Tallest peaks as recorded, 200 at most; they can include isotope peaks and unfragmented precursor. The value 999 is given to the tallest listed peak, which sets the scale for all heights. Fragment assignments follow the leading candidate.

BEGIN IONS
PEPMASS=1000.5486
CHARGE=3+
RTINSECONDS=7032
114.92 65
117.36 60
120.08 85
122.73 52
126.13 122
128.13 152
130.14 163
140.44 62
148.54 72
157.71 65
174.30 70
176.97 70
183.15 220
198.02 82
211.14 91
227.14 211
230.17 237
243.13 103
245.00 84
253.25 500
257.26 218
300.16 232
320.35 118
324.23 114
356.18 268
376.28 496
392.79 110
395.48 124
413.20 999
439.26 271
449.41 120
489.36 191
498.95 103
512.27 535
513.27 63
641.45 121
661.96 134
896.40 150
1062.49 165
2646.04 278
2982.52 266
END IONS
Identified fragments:
y1+ +K(tmt): 376.28
y2+ +L: 489.36
b2+ +(ac)-AL: 227.14
b3+ +E: 356.18
b4+ +G: 413.20
b5+ +V: 512.27
int. LEG: 300.16
int. PLL: 324.23
int. PLLD: 439.26
immonium F: 120.08
cleaved tag: 230.17
reporter ion: 126.13
reporter ion: 128.13
reporter ion: 130.14
b5+ M+1: 513.27
Potential peptides: {"(ac)-ALEGVLLGMGNPLLDISAVVDEDFLK(tmt)": "about even, 60%"}

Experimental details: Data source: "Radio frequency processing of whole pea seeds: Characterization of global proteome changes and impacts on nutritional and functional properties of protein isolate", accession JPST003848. Species of origin: Lathyrus oleraceus subsp. oleraceus. Experimental condition: material: seed protein isolate. The peptides come from proteins digested with trypsin. MS instrument: Q Exactive.